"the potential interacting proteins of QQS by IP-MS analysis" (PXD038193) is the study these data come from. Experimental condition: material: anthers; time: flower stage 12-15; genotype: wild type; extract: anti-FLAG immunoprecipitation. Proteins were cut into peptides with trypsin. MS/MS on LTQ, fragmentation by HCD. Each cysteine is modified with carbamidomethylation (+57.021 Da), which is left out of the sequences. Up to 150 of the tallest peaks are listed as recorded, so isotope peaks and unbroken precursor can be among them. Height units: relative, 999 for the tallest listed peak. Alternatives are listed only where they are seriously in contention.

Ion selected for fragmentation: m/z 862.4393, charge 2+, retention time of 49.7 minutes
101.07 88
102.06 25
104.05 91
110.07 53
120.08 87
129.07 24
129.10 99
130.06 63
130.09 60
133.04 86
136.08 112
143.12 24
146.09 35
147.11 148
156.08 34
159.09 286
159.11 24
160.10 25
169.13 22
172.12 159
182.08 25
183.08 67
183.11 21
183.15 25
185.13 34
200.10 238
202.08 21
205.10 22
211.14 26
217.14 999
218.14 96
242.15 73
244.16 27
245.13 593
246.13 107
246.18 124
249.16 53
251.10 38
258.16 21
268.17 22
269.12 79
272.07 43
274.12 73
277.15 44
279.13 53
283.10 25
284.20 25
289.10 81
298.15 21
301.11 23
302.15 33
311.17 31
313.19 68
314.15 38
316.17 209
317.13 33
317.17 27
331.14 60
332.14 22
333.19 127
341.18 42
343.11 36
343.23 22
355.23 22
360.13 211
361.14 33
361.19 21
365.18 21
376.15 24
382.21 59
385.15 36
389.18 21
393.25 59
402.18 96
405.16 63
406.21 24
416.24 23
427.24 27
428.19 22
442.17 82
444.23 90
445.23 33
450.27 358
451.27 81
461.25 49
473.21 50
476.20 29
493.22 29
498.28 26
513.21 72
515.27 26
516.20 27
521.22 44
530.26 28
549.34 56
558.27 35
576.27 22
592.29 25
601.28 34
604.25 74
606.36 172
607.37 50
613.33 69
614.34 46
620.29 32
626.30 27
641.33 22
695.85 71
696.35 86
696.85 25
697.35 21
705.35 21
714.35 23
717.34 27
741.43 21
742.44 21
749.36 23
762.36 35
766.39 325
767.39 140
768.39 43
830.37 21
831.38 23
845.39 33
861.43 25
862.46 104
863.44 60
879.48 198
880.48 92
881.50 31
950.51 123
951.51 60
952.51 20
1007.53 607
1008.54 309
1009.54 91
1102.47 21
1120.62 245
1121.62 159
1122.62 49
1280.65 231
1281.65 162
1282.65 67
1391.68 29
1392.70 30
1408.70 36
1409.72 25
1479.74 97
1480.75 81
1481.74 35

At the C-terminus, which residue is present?
Lysine, written K.

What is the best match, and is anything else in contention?
MIAQCLGAICGVGFVK
Conf.: very high, 99%

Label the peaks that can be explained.
101.07  imm(Q)
104.05  imm(M)
120.08  imm(F)
129.07  GA internal
129.10  y1-18
130.09  y1-17
133.04  imm(C(cam))
147.11  y1
185.13  IA internal
200.10  AQ internal
205.10  GF internal
217.14  a2
218.14  a2 M+1
242.15  LGA internal
245.13  b2
246.18  y2
274.12  CL internal
289.10  QC internal
313.19  IAQ internal
316.17  b3
317.13  CGV internal
317.17  b3 M+1
331.14  CLG internal
355.23  LGAI internal
360.13  AQC internal
361.14  AQC internal M+1
361.19  GVGF internal
393.25  y3
402.18  QCL internal
444.23  b4
445.23  b4 M+1
450.27  y4
451.27  y4 M+1
473.21  IAQC internal
549.34  y5
604.25  b5
606.36  y6
607.37  y6 M+1
717.34  b6
749.36  y7-17
766.39  y7
767.39  y7 M+1
768.39  y7 M+2
845.39  b8
879.48  y8
880.48  y8 M+1
950.51  y9
951.51  y9 M+1
952.51  y9 M+2
1007.53  y10
1008.54  y10 M+1
1009.54  y10 M+2
1120.62  y11
1121.62  y11 M+1
1122.62  y11 M+2
1280.65  y12
1281.65  y12 M+1
1282.65  y12 M+2
1391.68  y13-17
1408.70  y13
1479.74  y14
1480.75  y14 M+1

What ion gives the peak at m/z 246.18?
m/z: 246.18 | Ion: y2 | Description: the last 2 residues (VK), charge 1+

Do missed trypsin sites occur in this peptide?
Missed sites: 0.